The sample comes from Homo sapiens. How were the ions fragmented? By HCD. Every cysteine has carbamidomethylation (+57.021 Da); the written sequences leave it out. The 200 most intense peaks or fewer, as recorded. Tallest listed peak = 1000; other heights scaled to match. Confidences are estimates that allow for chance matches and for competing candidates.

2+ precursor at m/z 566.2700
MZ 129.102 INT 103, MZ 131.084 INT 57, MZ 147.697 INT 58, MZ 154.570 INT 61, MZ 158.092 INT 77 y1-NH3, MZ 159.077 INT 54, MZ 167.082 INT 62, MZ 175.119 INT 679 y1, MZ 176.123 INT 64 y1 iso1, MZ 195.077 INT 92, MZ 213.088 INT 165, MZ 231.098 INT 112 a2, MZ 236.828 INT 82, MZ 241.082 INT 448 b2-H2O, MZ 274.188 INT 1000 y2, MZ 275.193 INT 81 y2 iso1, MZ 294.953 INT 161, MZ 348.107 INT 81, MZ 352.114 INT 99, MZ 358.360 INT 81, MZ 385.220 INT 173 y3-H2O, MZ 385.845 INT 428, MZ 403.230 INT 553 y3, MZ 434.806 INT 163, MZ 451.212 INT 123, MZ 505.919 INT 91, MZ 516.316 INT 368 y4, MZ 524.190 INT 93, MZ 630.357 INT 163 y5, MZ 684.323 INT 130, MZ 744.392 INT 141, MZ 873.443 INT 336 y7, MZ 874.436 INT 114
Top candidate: EEENNLEVR [confident, 99%]
Mass error: +4.5 ppm
Source protein: Dolichyl-diphosphooligosaccharide--protein glycosyltransferase subunit 1 (RPN1, P04843)
Residues: 93-101